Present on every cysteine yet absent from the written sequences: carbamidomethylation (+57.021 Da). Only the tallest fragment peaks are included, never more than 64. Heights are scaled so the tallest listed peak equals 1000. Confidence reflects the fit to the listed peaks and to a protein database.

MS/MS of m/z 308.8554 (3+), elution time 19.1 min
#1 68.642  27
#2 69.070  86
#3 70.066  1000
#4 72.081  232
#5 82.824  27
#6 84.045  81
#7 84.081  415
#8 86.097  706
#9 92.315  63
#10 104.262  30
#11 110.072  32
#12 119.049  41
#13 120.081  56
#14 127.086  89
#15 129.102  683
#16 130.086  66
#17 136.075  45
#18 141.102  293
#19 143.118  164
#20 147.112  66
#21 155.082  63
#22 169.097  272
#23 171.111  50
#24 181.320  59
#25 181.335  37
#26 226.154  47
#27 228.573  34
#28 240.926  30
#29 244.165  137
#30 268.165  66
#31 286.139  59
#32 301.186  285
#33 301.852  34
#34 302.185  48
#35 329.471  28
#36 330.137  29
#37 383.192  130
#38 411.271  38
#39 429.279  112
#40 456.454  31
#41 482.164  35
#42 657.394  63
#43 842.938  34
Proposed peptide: PAVDIKGPK, 0.99
Modifications: none
Chemical formula: C42H73N11O12
Calculated mass: 923.5440 Da
Intensity explained: 85%
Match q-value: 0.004
Species: Mus musculus
Measured neutral mass: 923.544 Da
Termini: one end was not made by the enzyme
Peak annotations:
#1 68.642  27 [?]
#2 69.070  86 [?]
#3 70.066  1000 [Imm-P]
#4 72.081  232 [Imm-V]
#5 82.824  27 [?]
#6 84.045  81 [?]
#7 84.081  415 [Imm-K-NH3]
#8 86.097  706 [Imm-L/I]
#9 92.315  63 [?]
#10 104.262  30 [?]
#11 110.072  32 [?]
#12 119.049  41 [?]
#13 120.081  56 [?]
#14 127.086  89 [internal GP-CO]
#15 129.102  683 [y1-H2O]
#16 130.086  66 [y1-NH3]
#17 136.075  45 [?]
#18 141.102  293 [a2]
#19 143.118  164 [internal AV-CO]
#20 147.112  66 [y1]
#21 155.082  63 [internal GP]
#22 169.097  272 [b2]
#23 171.111  50 [internal AV]
#24 181.320  59 [?]
#25 181.335  37 [?]
#26 226.154  47 [y2-H2O]
#27 228.573  34 [?]
#28 240.926  30 [?]
#29 244.165  137 [y2]
#30 268.165  66 [b3]
#31 286.139  59 [internal AVD]
#32 301.186  285 [y3]
#33 301.852  34 [?]
#34 302.185  48 [?]
#35 329.471  28 [?]
#36 330.137  29 [?]
#37 383.192  130 [b4]
#38 411.271  38 [y4-H2O]
#39 429.279  112 [y4]
#40 456.454  31 [?]
#41 482.164  35 [?]
#42 657.394  63 [y6]
#43 842.938  34 [?]

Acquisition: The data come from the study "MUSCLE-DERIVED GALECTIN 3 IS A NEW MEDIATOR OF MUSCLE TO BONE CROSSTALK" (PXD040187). Species sampled: Mus musculus. The sample was digested using trypsin. Mass spectrometer used: Q Exactive.